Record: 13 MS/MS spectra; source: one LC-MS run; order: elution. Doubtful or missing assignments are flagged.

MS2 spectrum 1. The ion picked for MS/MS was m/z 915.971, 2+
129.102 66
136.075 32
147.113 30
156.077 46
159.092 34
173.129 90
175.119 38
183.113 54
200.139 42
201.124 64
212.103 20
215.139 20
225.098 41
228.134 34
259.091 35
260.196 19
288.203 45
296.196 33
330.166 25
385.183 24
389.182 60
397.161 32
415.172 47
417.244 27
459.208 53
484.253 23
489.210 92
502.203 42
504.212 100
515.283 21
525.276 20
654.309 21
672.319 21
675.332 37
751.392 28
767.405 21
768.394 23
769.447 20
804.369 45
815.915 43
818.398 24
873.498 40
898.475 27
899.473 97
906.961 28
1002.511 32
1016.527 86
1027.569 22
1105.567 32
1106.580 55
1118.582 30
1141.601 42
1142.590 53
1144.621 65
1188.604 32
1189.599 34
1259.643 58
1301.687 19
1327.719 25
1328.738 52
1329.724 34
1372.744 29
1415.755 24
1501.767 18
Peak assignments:
m/z 175.119: y1 +R
m/z 818.398: y8
m/z 1002.511: y10 +AL
m/z 1188.604: y11 +W
m/z 1301.687: y12 +I
m/z 899.473: b8
m/z 906.961: p-NH3^2
m/z 159.092: imm(W)
m/z 1189.599: y11 iso1
Assignment: DKGVEIWALGVGDEVSR with an M+1 precursor (prob. 75%)
Observed mass: 1829.927 Da (M+1 peak)

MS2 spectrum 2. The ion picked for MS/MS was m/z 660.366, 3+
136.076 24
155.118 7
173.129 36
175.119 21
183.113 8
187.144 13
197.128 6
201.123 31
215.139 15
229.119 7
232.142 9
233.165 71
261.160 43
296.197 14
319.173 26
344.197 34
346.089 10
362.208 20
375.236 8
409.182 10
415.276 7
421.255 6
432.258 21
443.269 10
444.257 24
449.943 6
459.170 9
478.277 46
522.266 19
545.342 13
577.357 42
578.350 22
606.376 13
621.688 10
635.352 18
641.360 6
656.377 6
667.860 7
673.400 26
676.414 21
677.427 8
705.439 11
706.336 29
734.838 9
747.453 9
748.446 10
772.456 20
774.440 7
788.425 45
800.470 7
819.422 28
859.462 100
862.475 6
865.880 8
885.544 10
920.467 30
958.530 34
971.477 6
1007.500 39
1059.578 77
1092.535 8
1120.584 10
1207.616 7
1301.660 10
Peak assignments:
m/z 175.119: y1 +R
m/z 444.257: y4 +PAT
m/z 800.470: y7 +DLK
m/z 656.377: y12^2
m/z 621.688: y17^3
m/z 772.456: y14-H2O^2
Assignment: DPGFLHDVLIADLKPATR with an M+1 precursor (prob. 40%) / DLRIFRIFEGTNDILR with an M+1 precursor (prob. 5%)
More than one peptide fits the precursor and some of the fragments.
Observed mass: 1978.076 Da (M+1 peak)

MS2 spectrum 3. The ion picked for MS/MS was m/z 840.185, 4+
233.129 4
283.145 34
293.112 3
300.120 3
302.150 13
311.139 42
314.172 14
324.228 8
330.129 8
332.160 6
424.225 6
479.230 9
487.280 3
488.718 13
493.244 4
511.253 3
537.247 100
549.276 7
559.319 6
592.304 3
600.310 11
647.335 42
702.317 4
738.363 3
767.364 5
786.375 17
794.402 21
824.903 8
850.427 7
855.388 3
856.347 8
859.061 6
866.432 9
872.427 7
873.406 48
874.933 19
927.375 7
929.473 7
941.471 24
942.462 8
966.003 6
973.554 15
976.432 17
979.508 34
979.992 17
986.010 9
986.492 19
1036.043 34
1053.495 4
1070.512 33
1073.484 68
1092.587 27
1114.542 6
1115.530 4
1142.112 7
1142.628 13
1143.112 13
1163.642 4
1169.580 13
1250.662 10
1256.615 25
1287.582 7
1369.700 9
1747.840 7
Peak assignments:
m/z 976.432: y8
m/z 488.718: y8^2
m/z 1073.484: y9 +P
m/z 537.247: y9^2
m/z 1053.495: b10
m/z 824.903: b15^2
m/z 1747.840: b16 +V
m/z 979.508: b18^2 +PI
m/z 1036.043: b19^2 +I
m/z 1092.587: b20^2 +I
m/z 1142.112: b21^2 +V
m/z 702.317: y6-NH3
m/z 302.150: internal LMG
m/z 324.228: internal PII
m/z 487.280: internal VLHH
Assignment: TLMGSVSDYVLHHAHVPIIIVPPC(+57.02)NC(+57.02)QVAK with an M+2 precursor (prob. 90%)
Elemental formula: C149H239N41O41S3
Matched intensity: 36%
Cleavages seen: 8 of 29
Observed mass: 3356.711 Da (M+2 peak)

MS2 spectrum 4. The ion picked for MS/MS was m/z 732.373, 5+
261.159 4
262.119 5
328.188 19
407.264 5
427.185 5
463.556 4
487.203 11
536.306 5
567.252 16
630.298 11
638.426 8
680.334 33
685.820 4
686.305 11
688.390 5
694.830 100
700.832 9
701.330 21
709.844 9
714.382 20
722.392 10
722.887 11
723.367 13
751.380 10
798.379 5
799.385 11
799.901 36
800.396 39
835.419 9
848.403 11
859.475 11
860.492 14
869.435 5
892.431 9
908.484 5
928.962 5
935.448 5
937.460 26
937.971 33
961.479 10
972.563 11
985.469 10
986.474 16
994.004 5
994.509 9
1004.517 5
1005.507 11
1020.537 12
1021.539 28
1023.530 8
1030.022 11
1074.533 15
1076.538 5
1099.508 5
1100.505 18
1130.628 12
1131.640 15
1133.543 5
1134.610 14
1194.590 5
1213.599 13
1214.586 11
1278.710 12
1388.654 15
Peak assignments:
m/z 630.298: y6
m/z 701.330: y7 +A
m/z 848.403: y8 +F
m/z 961.479: y9 +L
m/z 1133.543: y11 +GD
m/z 1388.654: y14 +PSA
m/z 694.830: y14^2
m/z 463.556: y14^3
m/z 751.380: y15^2 +L
m/z 799.901: y16^2 +P
m/z 835.419: y17^2 +A
m/z 567.252: b5
m/z 680.334: b6 +L
m/z 892.431: b8 +PD
m/z 1005.507: b9 +L
m/z 937.460: b18^2
m/z 994.004: b19^2 +L
m/z 1134.610: b22^2 +APL
m/z 685.820: y14-H2O^2
m/z 686.305: y14-NH3^2
m/z 1074.533: b10-H2O
m/z 928.962: b18-NH3^2
m/z 1020.537: b20-H2O^2
m/z 261.159: internal LF
m/z 427.185: internal PDVD
m/z 800.396: y16^2 iso1
m/z 994.509: b19^2 iso1
Assignment: SHLDNLPDLSKLPDVDGGLAPLPSAGDLFASSSGHR with an M+2 precursor (prob. 90%)
Elemental formula: C159H251N45O54
Matched intensity: 53%
Cleavages seen: 14 of 35
Observed mass: 3656.829 Da (M+2 peak)

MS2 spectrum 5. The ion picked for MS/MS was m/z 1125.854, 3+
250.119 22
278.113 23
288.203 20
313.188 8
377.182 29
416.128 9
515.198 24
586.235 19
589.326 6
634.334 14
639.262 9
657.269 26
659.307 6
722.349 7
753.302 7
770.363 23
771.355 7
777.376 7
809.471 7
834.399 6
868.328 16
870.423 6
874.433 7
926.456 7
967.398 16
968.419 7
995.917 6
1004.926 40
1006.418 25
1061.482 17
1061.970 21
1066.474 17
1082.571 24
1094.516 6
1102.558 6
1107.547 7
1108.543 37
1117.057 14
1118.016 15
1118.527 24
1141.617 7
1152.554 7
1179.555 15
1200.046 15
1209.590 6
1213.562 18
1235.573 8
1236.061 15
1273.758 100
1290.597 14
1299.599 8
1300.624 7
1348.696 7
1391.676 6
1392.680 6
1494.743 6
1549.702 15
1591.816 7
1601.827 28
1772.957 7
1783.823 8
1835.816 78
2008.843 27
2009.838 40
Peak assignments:
m/z 288.203: y2 +LR
m/z 1549.702: y13
m/z 2008.843: y17
m/z 1004.926: y17^2
m/z 1118.016: y19^2 +II
m/z 278.113: b2 +NY
m/z 377.182: b3 +V
m/z 777.376: b7
m/z 995.917: y17-H2O^2
m/z 250.119: a2
m/z 313.188: internal AIQ
m/z 1118.527: y19^2 iso1
m/z 2009.838: y17 iso1
Assignment: NYVSEAIQAYIIPSC(+57.02)DAHQSEYLASC(+57.02)DLR with an M+2 precursor (prob. 75%) / NYVSEAIQ(+0.98)AYIIPSC(+57.02)DAHQSEYLASC(+57.02)DLR with an M+1 precursor (prob. 10%)
Deamidation and a 13C precursor both add about 1 Da.
Observed mass: 3374.540 Da (M+2 peak)

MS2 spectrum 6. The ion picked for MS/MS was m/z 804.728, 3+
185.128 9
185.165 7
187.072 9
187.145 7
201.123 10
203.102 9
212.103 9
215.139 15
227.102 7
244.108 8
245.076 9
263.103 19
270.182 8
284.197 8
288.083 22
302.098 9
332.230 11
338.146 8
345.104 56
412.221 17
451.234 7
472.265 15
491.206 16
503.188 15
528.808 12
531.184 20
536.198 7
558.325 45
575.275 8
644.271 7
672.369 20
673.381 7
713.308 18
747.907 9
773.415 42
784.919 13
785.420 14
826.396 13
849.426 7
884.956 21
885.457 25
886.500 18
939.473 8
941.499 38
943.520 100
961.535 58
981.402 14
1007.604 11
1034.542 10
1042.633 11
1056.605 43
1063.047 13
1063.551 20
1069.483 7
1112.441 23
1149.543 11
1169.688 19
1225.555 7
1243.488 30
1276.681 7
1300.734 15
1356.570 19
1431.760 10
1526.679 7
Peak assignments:
m/z 332.230: y3 +GKK
m/z 558.325: y5 +PE
m/z 672.369: y6 +N
m/z 773.415: y7 +T
m/z 886.500: y8 +L
m/z 943.520: y9 +G
m/z 472.265: y9^2
m/z 1056.605: y10 +L
m/z 528.808: y10^2
m/z 1169.688: y11 +I
m/z 1300.734: y12 +M
m/z 1431.760: y13 +M
m/z 784.919: y14^2 +H
m/z 884.956: y16^2 +AE
m/z 941.499: y17^2 +L
m/z 1034.542: y18^2 +W
m/z 1063.047: y19^2 +G
m/z 288.083: b2 +(+43.01)-DE
m/z 345.104: b3 +G
m/z 531.184: b4 +W
m/z 644.271: b5 +L
m/z 981.402: b8 +AEH
m/z 491.206: b8^2
m/z 1112.441: b9 +M
m/z 1243.488: b10 +M
m/z 1356.570: b11 +I
m/z 1526.679: b13 +LG
m/z 1069.483: b19^2
m/z 503.188: a4
m/z 185.128: internal LA
m/z 187.072: internal EG
m/z 187.145: internal LT-CO
m/z 212.103: internal NP
m/z 215.139: internal LT
m/z 227.102: internal PE
m/z 244.108: internal GW
m/z 284.197: internal ILG
m/z 338.146: internal AEH
m/z 412.221: internal PEGK
m/z 785.420: y14^2 iso1
m/z 885.457: y16^2 iso1
m/z 1063.551: y19^2 iso1
Assignment: (+43.01)-DEGWLAEHMMILGLTNPEGKK (prob. 75%)
Observed mass: 2411.162 Da

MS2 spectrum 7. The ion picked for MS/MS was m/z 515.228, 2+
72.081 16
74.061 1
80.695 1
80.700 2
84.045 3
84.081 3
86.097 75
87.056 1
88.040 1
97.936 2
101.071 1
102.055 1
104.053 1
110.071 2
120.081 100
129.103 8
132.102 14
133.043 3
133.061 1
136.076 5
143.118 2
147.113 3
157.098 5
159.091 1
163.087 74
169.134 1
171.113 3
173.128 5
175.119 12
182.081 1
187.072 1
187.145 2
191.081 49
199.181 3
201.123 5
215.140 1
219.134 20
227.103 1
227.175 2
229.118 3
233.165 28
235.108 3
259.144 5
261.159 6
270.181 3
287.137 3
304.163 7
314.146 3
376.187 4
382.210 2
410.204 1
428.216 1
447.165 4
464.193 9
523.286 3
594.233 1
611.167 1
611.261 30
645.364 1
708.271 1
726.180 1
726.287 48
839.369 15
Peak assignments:
m/z 175.119: y1 +R
m/z 464.193: y3 +C(+57.02)E
m/z 611.261: y4 +F
m/z 839.369: y6 +LD
m/z 191.081: b1 +(+43.01)-F
m/z 304.163: b2 +L
m/z 726.287: b5 +DFC(+57.02)
m/z 287.137: y2-NH3
m/z 447.165: y3-NH3
m/z 594.233: y4-NH3
m/z 708.271: b5-H2O
m/z 163.087: a1
m/z 201.123: internal LD-CO
m/z 229.118: internal LD
m/z 376.187: internal LDF
m/z 84.045: imm(E-H2O)
m/z 86.097: imm(L/I)
m/z 88.040: imm(D)
m/z 102.055: imm(E)
m/z 120.081: imm(F)
m/z 133.043: imm(C(cam))
Assignment: (+43.01)-FLDFC(+57.02)ER (prob. 90%)
Elemental formula: C45H64N12O14S
Matched intensity: 73%
Cleavages seen: 6 of 6
Observed mass: 1028.441 Da

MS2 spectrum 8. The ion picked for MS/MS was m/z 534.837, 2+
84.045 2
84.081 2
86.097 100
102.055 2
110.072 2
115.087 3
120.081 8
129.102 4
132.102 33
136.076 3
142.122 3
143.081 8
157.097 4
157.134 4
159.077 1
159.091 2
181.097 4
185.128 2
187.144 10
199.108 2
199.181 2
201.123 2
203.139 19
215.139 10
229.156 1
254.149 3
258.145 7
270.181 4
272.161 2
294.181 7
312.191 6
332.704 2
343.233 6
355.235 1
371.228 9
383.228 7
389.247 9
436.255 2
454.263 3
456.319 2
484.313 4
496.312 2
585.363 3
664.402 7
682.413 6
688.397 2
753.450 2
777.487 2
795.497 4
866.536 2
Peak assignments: -
Assignment: no reliable match
Observed mass: 1067.659 Da

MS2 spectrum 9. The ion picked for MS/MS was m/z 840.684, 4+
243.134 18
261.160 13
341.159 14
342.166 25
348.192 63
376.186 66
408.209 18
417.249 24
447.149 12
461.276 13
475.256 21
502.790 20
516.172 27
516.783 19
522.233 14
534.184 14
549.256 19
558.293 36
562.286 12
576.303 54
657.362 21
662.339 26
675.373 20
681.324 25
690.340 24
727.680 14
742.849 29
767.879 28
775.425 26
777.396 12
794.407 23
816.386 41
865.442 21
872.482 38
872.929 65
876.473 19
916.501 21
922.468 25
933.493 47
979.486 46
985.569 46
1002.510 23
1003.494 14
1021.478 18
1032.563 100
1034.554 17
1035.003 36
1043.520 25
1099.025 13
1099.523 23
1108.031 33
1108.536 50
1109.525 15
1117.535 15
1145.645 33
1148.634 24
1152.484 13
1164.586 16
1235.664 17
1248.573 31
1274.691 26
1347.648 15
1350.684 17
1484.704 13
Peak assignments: -
Assignment: unknown
Observed mass: 3358.707 Da

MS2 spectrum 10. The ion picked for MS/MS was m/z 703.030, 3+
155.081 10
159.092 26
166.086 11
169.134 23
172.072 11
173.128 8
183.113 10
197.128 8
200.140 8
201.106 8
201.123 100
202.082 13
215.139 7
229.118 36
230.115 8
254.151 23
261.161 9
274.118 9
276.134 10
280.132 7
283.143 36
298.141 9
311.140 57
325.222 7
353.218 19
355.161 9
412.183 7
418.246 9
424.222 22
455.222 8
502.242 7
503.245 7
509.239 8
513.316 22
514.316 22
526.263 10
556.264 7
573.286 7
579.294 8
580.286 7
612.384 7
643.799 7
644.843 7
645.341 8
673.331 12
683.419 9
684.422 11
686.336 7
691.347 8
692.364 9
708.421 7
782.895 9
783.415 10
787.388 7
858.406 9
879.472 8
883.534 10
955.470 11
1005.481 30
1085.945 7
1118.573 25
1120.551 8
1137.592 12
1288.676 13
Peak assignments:
m/z 686.336: y5
m/z 787.388: y6 +T
m/z 858.406: y7 +A
m/z 1005.481: y8 +F
m/z 503.245: y8^2
m/z 1118.573: y9 +L
m/z 1288.676: y11 +GI
m/z 644.843: y11^2
m/z 229.118: b2 +DL
m/z 298.141: b3-H2O
m/z 412.183: b4-H2O
m/z 673.331: b6-NH3
m/z 201.123: a2
m/z 645.341: y11^2 iso1
Assignment: DLSNIFQGILFATHEC(+57.02)IK with an M+1 precursor (prob. 90%)
Elemental formula: C95H148N24O28S
Matched intensity: 31%
Cleavages seen: 7 of 17
Observed mass: 2106.068 Da (M+1 peak)

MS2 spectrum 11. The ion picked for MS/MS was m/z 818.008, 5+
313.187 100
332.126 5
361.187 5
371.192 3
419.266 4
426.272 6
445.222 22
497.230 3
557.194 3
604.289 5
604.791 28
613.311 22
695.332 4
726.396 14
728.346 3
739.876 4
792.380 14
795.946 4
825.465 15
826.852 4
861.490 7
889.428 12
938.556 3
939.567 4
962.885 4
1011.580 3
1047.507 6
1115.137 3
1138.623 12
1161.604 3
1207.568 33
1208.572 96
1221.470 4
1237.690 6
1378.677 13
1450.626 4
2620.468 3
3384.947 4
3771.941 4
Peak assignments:
m/z 613.311: y5
m/z 726.396: y6 +L
m/z 825.465: y7 +V
m/z 938.556: y8 +I
m/z 1138.623: y10 +EA
m/z 1237.690: y11 +V
m/z 332.126: b3 +AME
m/z 939.567: y8 iso1
Assignment: AMEVDERPTEQYSDIGGLDQQIQELVEAIVLPMTHK with an M+3 precursor (prob. 50%) / AMEVDERPTEQ(+0.98)YSDIGGLDQQIQELVEAIVLPMTHK with an M+2 precursor (prob. 5%)
Deamidation and a 13C precursor both add about 1 Da.
Observed mass: 4085.004 Da (M+3 peak)

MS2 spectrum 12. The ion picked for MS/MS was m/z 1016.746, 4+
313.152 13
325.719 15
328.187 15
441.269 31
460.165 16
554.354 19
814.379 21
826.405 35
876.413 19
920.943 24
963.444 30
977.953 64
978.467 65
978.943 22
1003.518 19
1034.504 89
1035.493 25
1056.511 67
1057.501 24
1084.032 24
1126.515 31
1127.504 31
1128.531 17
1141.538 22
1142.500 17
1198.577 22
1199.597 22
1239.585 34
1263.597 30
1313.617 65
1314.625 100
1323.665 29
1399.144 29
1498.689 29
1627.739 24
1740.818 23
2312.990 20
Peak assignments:
m/z 876.413: y8
m/z 963.444: y9 +S
m/z 1126.515: y10 +Y
m/z 1239.585: y11 +L
m/z 1498.689: y13 +C(+57.02)V
m/z 1627.739: y14 +E
m/z 814.379: y14^2
m/z 1740.818: y15 +L
m/z 977.953: y17^2 +DV
m/z 1034.504: y18^2 +L
m/z 1084.032: y19^2 +V
m/z 1141.538: y20^2 +D
m/z 1198.577: y21^2 +N
m/z 1313.617: y23^2 +TE
m/z 441.269: b4
m/z 554.354: b5 +I
m/z 1056.511: b9
m/z 1323.665: b12 +PLG
m/z 328.187: internal LVD
m/z 460.165: internal TEND
Assignment: LLVDIEEDEPLGITENDVLDVLEC(+57.02)VLYSSHSTSTTR with an M+2 precursor (prob. 75%) / LLVDIEEDEPLGITEN(+0.98)DVLDVLEC(+57.02)VLYSSHSTSTTR with an M+1 precursor (prob. 15%)
Deamidation and a 13C precursor both add about 1 Da.
Observed mass: 4062.955 Da (M+2 peak)

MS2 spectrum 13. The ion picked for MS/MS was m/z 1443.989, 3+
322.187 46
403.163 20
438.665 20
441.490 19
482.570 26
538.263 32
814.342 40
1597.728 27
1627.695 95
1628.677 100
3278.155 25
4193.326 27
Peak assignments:
m/z 322.187: y2 +FR
m/z 538.263: y4 +SE
m/z 1627.695: y13
m/z 814.342: y13^2
m/z 1597.728: b14
Assignment: LLC(+57.02)SYNELAELGAYIVQAELGDYDPEDQEDNYVSEFR with an M+2 precursor (prob. 55%)
Observed mass: 4328.945 Da (M+2 peak)

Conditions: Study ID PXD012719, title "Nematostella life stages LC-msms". The origin of the sample is Nematostella vectensis. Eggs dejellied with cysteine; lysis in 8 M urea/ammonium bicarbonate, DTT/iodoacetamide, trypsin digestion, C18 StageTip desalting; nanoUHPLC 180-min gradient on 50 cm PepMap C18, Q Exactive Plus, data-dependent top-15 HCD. The protease here was trypsin. How were the ions fragmented? By HCD.